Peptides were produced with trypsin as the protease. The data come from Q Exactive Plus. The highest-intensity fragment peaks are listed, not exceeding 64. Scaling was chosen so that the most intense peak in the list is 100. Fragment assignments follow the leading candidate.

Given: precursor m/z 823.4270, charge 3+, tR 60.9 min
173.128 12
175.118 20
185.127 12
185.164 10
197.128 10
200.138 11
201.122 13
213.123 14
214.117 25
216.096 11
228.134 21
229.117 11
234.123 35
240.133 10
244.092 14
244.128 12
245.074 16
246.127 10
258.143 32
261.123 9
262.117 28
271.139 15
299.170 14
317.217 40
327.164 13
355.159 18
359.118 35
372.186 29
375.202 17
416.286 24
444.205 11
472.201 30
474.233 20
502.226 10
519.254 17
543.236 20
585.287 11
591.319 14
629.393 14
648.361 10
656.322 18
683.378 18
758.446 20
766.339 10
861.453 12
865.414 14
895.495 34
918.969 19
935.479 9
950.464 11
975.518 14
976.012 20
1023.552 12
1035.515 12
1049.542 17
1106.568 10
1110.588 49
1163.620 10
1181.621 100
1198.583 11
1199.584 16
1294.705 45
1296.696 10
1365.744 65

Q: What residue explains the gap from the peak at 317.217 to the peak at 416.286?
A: The gap amounts to 99.069; the matching residue is valine (V) at residue mass 99.068.

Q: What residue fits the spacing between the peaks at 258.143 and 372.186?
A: Measured gap 114.043 versus residue mass 114.043: a match to asparagine (N).

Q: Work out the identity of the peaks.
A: 185.127 (internal-IA) | 200.138 (internal-NI-CO) | 201.122 (internal-LD-CO) | 214.117 (internal-VN) | 216.096 (internal-SQ) | 228.134 (internal-NI) | 229.117 (internal-LD) | 234.123 (internal-NF-CO) | 240.133 (b3-H2O) | 244.092 (internal-EN) | 245.074 (internal-DE) | 258.143 (b3) | 262.117 (internal-NF) | 271.139 (internal-GVN) | 299.170 (internal-NIA) | 317.217 (y3) | 355.159 (b4-NH3) | 359.118 (internal-DEN) | 372.186 (b4) | 375.202 (internal-NFL) | 416.286 (y4) | 472.201 (internal-LDEN) | 502.226 (b5-NH3) | 519.254 (b5) | 591.319 (y11^2) | 629.393 (y6) | 683.378 (y13^2) | 758.446 (y7) | 861.453 (y16^2) | 895.495 (y8) | 918.969 (y17^2) | 975.518 (y18^2) | 976.012 (y18^2 isotope) | 1023.552 (y9) | 1110.588 (y10) | 1163.620 (y11-H2O) | 1181.621 (y11) | 1294.705 (y12) | 1365.744 (y13)

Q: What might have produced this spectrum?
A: TGVNFLDENIAIASQHENVVGLK
Estimated confidence: 0.90

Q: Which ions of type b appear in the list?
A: b3, b4 and b5.

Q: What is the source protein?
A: 4-hydroxy-tetrahydrodipicolinate synthase (PTTT1_LOCUS53308, A0A8J9TFA1), residues 139 to 161.

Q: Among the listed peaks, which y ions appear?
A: y3, y4, y6, y7, y8, y9, y10, y11, y12, y13, y16, y17 and y18.

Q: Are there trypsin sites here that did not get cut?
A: No site was missed.